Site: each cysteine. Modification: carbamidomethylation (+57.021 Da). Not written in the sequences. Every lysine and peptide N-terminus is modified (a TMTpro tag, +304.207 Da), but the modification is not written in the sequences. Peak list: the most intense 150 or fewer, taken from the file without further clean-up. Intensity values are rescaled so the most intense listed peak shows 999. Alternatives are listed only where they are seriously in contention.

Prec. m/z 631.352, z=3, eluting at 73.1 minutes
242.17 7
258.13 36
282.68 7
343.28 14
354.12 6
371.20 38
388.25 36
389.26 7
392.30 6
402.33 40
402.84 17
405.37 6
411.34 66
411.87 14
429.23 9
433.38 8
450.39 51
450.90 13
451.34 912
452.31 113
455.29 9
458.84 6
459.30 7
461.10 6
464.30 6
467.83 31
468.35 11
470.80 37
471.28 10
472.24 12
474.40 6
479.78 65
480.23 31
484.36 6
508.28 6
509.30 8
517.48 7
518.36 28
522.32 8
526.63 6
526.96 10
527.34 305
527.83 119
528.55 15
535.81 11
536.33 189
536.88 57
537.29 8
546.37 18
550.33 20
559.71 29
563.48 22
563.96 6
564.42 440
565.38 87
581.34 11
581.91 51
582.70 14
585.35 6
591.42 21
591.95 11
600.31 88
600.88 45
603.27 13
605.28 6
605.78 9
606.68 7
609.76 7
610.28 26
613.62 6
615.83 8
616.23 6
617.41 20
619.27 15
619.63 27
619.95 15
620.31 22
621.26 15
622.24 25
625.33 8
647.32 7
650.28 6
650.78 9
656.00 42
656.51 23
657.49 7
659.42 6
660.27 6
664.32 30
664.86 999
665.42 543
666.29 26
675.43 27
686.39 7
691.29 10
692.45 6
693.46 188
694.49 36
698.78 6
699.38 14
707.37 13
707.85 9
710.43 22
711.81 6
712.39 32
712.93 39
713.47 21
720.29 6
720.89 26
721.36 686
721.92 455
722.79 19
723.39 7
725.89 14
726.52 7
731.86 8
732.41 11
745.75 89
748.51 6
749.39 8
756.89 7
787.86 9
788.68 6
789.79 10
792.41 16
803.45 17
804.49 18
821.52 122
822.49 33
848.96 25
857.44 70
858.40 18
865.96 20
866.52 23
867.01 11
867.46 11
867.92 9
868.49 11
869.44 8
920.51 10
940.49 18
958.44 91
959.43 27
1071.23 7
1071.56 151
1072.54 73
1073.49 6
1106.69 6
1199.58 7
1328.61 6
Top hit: SSACFTLQELK [firm]
Molecular formula: C71[13C]14H140N16[15N]4O25S | Theoretical neutral mass: 1891.0370 Da | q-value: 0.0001 | Taxon: Homo sapiens | Stretches of unproven order: S1-C4
Peaks accounted for:
ion	m/z
y1	451.34
y2	564.42
y3	693.46
y4	821.52
y4^2	411.34
y5^2	467.83
y6^2	518.36
b4	710.43
b5	857.44
b6	958.44
b6^2	479.78
b7	1071.56
b7^2	536.33
b8^2	600.31
b9^2	664.86
b10^2	721.36
y3-18	675.43
b6-18^2	470.80
b7-18^2	527.34
b10-18^2	712.39
y1 13C	452.31
y2 13C	565.38
y3 13C	694.49
y4 13C	822.49
b5 13C	858.40
b6 13C	959.43
b7 13C	1072.54

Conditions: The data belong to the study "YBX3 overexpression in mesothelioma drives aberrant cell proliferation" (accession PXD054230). Taxonomy: Homo sapiens. The study examines changes in RNA-binding proteins in malignant pleural mesothelioma using orthogonal organic phase separation (OOPS). Interfaces (RNA-bound proteins) and inputs (total proteome) of three patient-derived mesothelioma cell lines and healthy primary control cells grown under standard conditions were TMT-multiplexed and analysed, with each deposited result covering all cell lines. enzyme=trypsin. The fragmentation method was CID, and the measurements were made on Orbitrap Fusion Lumos. Fragments were measured at unit resolution, so match them within 0.5 m/z.